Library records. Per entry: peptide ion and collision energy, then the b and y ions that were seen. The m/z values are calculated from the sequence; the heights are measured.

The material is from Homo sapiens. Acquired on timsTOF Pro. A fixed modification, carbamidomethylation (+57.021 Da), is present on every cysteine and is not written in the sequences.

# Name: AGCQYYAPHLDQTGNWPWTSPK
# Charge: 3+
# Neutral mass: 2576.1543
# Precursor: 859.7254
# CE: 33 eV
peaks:
289.096, 53 "b3"
331.198, 32 "y3"
417.155, 49 "b4"
432.245, 22 "y4"
524.719, 44 "b9²⁺"
580.218, 34 "b5"
587.288, 54 "y10²⁺"
618.325, 40 "y5"
638.774, 55 "b11²⁺"
651.317, 53 "y11²⁺"
715.377, 38 "y6"
743.282, 56 "b6"
765.373, 32 "y13²⁺"
781.838, 22 "b14²⁺"
814.319, 18 "b7"
833.902, 39 "y14²⁺"
838.860, 41 "b15²⁺"
882.429, 100 "y15²⁺"
901.457, 37 "y7"
917.947, 32 "y16²⁺"
931.899, 41 "b16²⁺"
999.479, 54 "y17²⁺"
1015.500, 32 "y8"
1072.521, 31 "y9"
1081.010, 15 "y18²⁺"
1145.040, 39 "y19²⁺"
1173.569, 26 "y10"
END

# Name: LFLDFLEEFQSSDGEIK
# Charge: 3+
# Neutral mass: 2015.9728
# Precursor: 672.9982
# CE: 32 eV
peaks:
260.197, 33 "y2"
489.271, 28 "b4"
636.339, 60 "b5"
648.320, 38 "y6"
735.352, 41 "y7"
749.423, 32 "b6"
863.411, 100 "y8"
878.466, 25 "b7"
1154.577, 55 "b9"
END

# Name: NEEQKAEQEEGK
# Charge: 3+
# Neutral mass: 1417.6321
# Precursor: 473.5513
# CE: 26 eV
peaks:
244.093, 85 "b2"
462.219, 84 "y4"
588.281, 72 "y10²⁺"
590.278, 99 "y5"
652.802, 28 "y11²⁺"
719.321, 48 "y6"
790.358, 100 "y7"
END

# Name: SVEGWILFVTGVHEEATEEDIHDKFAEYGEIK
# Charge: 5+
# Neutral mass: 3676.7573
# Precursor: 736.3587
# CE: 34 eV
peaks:
260.197, 100 "y2"
316.150, 31 "b3"
373.172, 68 "b4"
405.206, 47 "y7²⁺"
446.261, 63 "y4"
559.251, 31 "b5"
609.324, 23 "y5"
668.830, 43 "y11²⁺"
672.335, 40 "b6"
725.372, 39 "y12²⁺"
738.367, 6 "y6"
809.404, 44 "y7"
956.472, 40 "y8"
1057.507, 13 "b19²⁺"
1062.492, 24 "y18²⁺"
1195.543, 43 "y20²⁺"
1336.653, 14 "y11"
END

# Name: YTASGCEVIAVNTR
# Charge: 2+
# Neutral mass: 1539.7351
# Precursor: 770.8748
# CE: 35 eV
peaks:
265.118, 46 "b2"
276.167, 35 "y2"
336.155, 51 "b3"
390.210, 50 "y3"
423.187, 47 "b4"
480.209, 43 "b5"
489.278, 59 "y4"
560.315, 78 "y5"
640.240, 15 "b6"
673.399, 100 "y6"
769.282, 21 "b7"
772.468, 11 "y7"
868.351, 47 "b8"
901.510, 34 "y8"
981.435, 18 "b9"
1061.541, 19 "y9"
1118.562, 12 "y10"
1151.540, 22 "b11"
1205.594, 15 "y11"
1276.631, 27 "y12"
END

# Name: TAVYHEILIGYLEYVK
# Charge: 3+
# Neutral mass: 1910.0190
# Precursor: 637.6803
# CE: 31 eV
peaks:
272.160, 81 "b3"
351.166, 18 "b6²⁺"
407.708, 71 "b7²⁺"
407.721, 74 "y6²⁺"
409.245, 72 "y3"
435.224, 23 "b4"
436.232, 49 "y7²⁺"
492.774, 74 "y8²⁺"
538.287, 46 "y4"
572.283, 61 "b5"
651.371, 68 "y5"
701.325, 45 "b6"
738.909, 74 "y12²⁺"
814.409, 63 "b7"
814.435, 100 "y6"
869.974, 64 "y14²⁺"
871.456, 87 "y7"
905.493, 57 "y15²⁺"
927.493, 86 "b8"
984.540, 97 "y8"
1040.578, 43 "b9"
1097.624, 65 "y9"
1210.708, 31 "y10"
END

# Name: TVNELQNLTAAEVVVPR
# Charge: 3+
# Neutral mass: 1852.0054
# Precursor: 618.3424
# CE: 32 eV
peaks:
272.172, 58 "y2"
371.240, 91 "y3"
444.209, 45 "b4"
470.309, 94 "y4"
557.293, 36 "b5"
569.377, 60 "y5"
685.352, 28 "b6"
698.420, 100 "y6"
705.409, 47 "y13²⁺"
769.457, 45 "y7"
799.394, 36 "b7"
840.494, 34 "y8"
912.479, 23 "b8"
941.541, 34 "y9"
1013.526, 25 "b9"
1054.625, 23 "y10"
1084.563, 11 "b10"
1168.668, 17 "y11"
END

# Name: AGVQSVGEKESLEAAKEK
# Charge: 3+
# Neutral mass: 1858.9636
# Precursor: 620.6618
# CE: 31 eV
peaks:
276.155, 44 "y2"
404.250, 56 "y3"
438.245, 54 "y8²⁺"
443.225, 100 "b5"
475.287, 57 "y4"
546.325, 25 "y5"
659.846, 62 "y12²⁺"
675.367, 73 "y6"
709.380, 60 "y13²⁺"
752.896, 57 "y14²⁺"
788.451, 42 "y7"
816.926, 60 "y15²⁺"
894.971, 94 "y17²⁺"
985.495, 56 "b10"
1004.526, 66 "y9"
END

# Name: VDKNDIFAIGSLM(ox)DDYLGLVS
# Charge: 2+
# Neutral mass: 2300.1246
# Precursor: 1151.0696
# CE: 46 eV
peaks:
457.241, 72 "b4"
488.308, 34 "y5"
572.267, 10 "b5"
685.352, 74 "b6"
832.420, 46 "b7"
903.457, 46 "b8"
1016.541, 100 "b9"
1028.460, 17 "y9"
1160.595, 10 "b11"
END

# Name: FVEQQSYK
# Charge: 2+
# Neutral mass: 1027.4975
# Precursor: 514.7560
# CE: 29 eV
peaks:
310.176, 67 "y2"
525.267, 42 "y4"
653.325, 83 "y5"
782.368, 100 "y6"
881.436, 45 "y7"
END